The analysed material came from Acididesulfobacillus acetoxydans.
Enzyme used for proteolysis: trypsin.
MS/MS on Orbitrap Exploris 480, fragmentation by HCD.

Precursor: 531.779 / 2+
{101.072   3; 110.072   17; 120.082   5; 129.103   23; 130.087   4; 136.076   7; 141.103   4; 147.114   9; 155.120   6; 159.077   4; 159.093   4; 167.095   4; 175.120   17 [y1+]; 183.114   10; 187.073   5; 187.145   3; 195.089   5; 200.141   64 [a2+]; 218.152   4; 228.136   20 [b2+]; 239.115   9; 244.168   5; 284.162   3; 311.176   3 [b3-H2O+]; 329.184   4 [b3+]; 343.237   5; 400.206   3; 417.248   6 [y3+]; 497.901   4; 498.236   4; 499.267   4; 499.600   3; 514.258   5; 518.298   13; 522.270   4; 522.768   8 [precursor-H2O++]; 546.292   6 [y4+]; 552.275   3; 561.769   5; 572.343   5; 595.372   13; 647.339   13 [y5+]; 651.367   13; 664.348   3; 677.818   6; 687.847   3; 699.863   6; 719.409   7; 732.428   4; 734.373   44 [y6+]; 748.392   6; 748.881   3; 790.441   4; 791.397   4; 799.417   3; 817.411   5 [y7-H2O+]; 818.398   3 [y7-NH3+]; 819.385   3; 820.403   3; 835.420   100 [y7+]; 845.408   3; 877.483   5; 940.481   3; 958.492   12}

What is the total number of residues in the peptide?
The peptide has 9 residues.

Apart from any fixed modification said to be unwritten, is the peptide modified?
No reportable modification.

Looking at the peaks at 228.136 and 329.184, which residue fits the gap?
A difference of 101.048 is observed; it matches threonine (T), residue mass 101.048.

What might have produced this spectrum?
* NLTSTELER - 0.99
Looks chimeric with: GESAFGTAPVK [z=2] - y1+ 147.11, b2+ 187.07, y3+ 343.24, y6+ 572.34, y7+ 719.41, y9+ 877.48